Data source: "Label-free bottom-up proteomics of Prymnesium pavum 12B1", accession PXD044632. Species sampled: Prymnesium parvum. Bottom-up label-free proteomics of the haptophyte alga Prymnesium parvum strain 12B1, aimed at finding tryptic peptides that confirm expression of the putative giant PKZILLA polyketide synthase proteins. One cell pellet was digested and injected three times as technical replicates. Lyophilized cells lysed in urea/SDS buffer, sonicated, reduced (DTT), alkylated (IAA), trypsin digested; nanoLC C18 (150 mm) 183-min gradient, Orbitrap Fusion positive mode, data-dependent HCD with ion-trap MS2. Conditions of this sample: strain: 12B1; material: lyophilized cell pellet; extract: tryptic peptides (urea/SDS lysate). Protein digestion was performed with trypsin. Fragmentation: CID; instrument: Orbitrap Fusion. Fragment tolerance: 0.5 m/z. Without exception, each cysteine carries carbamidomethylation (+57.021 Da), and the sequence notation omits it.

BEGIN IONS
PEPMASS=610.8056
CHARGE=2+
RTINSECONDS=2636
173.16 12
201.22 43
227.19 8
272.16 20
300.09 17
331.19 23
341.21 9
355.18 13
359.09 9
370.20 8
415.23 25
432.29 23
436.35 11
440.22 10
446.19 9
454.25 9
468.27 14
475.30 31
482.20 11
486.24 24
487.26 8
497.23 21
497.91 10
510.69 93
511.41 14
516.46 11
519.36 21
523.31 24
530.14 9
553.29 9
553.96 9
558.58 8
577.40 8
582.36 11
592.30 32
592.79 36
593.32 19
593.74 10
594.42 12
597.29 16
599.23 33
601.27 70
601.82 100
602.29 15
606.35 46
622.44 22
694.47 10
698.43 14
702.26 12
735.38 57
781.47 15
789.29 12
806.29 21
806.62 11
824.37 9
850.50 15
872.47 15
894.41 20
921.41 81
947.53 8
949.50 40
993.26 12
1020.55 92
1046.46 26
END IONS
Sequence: SIVDAESSTGVR
Probability correct: 99%
PTMs: none; Monoisotopic mass: 1219.6044 Da; Mass error: -6.4 ppm; Intensity explained: 55%; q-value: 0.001; Taxon: Prymnesium parvum; Neutral mass: 1219.597 Da; Cleavage: one end was not made by the enzyme; Order not shown by the fragments: S1-I2
Peak labels: 173.16 = a(2); 201.22 = b(2); 272.16 = a(3); 300.09 = b(3); 331.19 = y(3); 415.23 = b(4); 432.29 = y(4); 468.27 = b(5)-H2O; 486.24 = b(5); 487.26 = b(5) 13C; 510.69 = y(10)++; 519.36 = y(5); 597.29 = b(6)-H2O; 601.82 = p-H2O++; 606.35 = y(6); 702.26 = b(7); 735.38 = y(7); 789.29 = b(8); 806.29 = y(8); 872.47 = b(9)-H2O; 921.41 = y(9); 947.53 = b(10); 1020.55 = y(10); 1046.46 = b(11)